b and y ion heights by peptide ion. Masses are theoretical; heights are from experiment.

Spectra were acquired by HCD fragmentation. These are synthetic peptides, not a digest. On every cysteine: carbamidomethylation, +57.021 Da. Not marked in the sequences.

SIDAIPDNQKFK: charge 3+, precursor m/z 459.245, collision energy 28
147.113	3	y1
201.123	22	b2
294.181	3	y2
316.150	7	b3
387.187	3	b4
422.276	2	y3
438.732	100	y7++
495.274	13	y8++
530.793	3	y9++
550.335	1	y4
588.306	23	y10++
664.378	7	y5
712.351	2	b7
779.405	6	y6
876.457	99	y7
989.541	2	y8

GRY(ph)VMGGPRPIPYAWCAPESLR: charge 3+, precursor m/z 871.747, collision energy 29
175.119	60	y1
375.235	51	y3
527.736	100	b9++
601.330	36	y5
632.805	71	b11++
672.367	20	y6
675.319	44	y11++
762.863	34	b13++
798.381	30	b14++
801.311	23	b7
832.398	46	y7
891.421	30	b15++
906.964	27	y15++
963.986	36	y17++
971.436	36	b16++
1006.955	56	b17++
1018.477	39	y8
1029.506	26	y18++
1055.481	38	b18++
1079.040	18	y19++
1089.515	27	y9
1120.002	35	b19++
1200.555	37	y20++
1349.631	43	y11
1559.767	28	y13

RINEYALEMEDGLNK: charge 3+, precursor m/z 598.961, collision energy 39
147.113	16	y1
257.143	2	b4++
261.156	43	y2
338.674	2	b5++
374.240	11	y3
384.235	11	b3
431.261	30	y4
513.278	95	b4
546.288	25	y5
675.331	21	y6
676.341	62	b5
747.378	100	b6
806.371	23	y7
860.462	26	b7
935.414	12	y8
989.505	25	b8
1048.498	2	y9

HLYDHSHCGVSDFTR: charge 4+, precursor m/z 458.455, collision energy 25
175.119	6	y1
212.121	6	y3++
251.150	11	b2
269.635	1	y4++
276.167	21	y2
313.151	10	y5++
333.653	4	b5++
350.812	12	b8+++
369.819	45	b9+++
402.842	9	b10+++
423.235	60	y3
431.853	17	b11+++
434.860	1	y11+++
445.699	12	b7++
470.195	16	b12+++
471.211	2	y8++
525.714	8	b8++
529.241	7	b4
538.262	43	y4
554.225	81	b9++
565.251	1	y14+++
583.256	3	y10++
603.759	31	b10++
625.294	100	y5
647.275	6	b11++
704.789	19	b12++
724.362	3	y6
753.331	3	b6
781.384	3	y7
890.390	1	b7

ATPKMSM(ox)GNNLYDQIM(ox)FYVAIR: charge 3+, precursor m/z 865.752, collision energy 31
173.092	45	b2
175.119	69	y1
288.203	43	y2
359.240	71	y3
458.309	49	y4
524.731	14	b10++
529.280	14	b5
581.273	22	b11++
621.372	57	y5
720.318	8	b13++
763.348	14	b7
768.440	100	y6
915.476	86	y7
934.412	10	b9
990.471	22	y16++
1028.560	35	y8
1048.455	29	b10
1156.618	24	y9
1161.539	14	b11
1163.555	6	y19++
1271.645	45	y10
1434.709	29	y11
1439.629	8	b13

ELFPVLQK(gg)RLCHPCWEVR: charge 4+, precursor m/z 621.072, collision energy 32
175.119	4	y1
243.134	17	b2
274.187	13	y2
390.202	1	b3
403.230	1	y3
423.700	24	y6++
492.229	1	y7++
589.309	7	y4
594.959	3	y12+++
632.654	23	y13+++
665.677	15	y14+++
698.028	100	y15+++
706.837	2	y10++
747.051	19	y16+++
749.340	7	y5
827.906	4	y11++
846.393	22	y6
891.936	13	y12++
948.478	32	y13++
983.452	4	y7
998.012	11	y14++
1046.538	3	y15++

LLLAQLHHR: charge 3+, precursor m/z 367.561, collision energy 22
175.119	4	y1
227.175	13	b2
312.178	6	y2
345.693	5	y5++
381.212	22	y6++
437.754	100	y7++
449.237	8	y3
494.296	31	y8++
562.321	6	y4
690.379	5	y5
761.417	4	y6

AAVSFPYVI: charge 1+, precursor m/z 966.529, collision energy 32
132.102	1	y1
143.081	17	b2
231.170	36	y2
242.150	27	b3
329.182	26	b4
394.234	10	y3
476.250	8	b5
491.286	100	y4
573.303	6	b6
638.355	15	y5
736.366	5	b7

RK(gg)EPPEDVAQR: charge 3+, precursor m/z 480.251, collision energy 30
175.119	15	y1
237.145	3	y4++
264.648	10	b3++
303.178	12	y2
313.174	56	b4++
361.701	49	b5++
374.215	66	y3
399.246	8	b2
407.706	20	y7++
426.222	22	b6++
456.233	69	y8++
473.283	50	y4
483.736	15	b7++
528.289	100	b3
533.270	11	b8++
588.310	97	y5
625.342	29	b4
717.353	51	y6
814.405	65	y7
851.437	6	b6
911.458	8	y8
966.464	21	b7

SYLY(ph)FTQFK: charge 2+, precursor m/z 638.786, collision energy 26
147.113	4	y1
251.103	62	b2
294.181	9	y2
364.187	13	b3
422.240	6	y3
513.738	90	y7++
523.287	12	y4
595.270	19	y8++
607.216	8	b4
670.356	32	y5
754.285	1	b5
913.386	83	y6
1026.470	100	y7

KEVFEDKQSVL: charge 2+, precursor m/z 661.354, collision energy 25
132.102	3	y1
231.170	6	y2
258.145	6	b2
318.202	3	y3
357.213	19	b3
446.261	3	y4
502.756	6	b8++
504.282	12	b4
546.272	16	b9++
574.356	7	y5
595.806	100	b10++
633.324	15	b5
689.383	9	y6
748.351	15	b6
818.425	9	y7
876.446	9	b7
965.494	16	y8
1004.505	8	b8
1064.562	17	y9
1091.537	7	b9
1190.605	1	b10
1193.605	13	y10

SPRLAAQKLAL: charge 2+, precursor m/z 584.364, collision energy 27
132.102	2	y1
203.139	4	y2
316.223	6	y3
341.193	2	b3
362.709	2	b7++
426.756	17	b8++
444.318	5	y4
454.277	2	b4
483.298	100	b9++
518.817	88	b10++
525.314	7	b5
572.377	2	y5
596.352	11	b6
643.414	1	y6
724.410	40	b7
852.505	28	b8
965.589	3	b9

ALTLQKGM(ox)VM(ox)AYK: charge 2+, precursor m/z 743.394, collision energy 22
147.113	21	y1
286.176	40	b3
310.176	23	y2
399.260	19	b4
527.319	23	b5
528.249	26	y4
588.809	32	b11++
600.809	34	y10++
651.333	77	y11++
655.414	23	b6
670.341	17	b12++
831.374	100	y7
958.539	19	b9
959.469	62	y8
1087.527	45	y9
1105.574	21	b10
1176.612	23	b11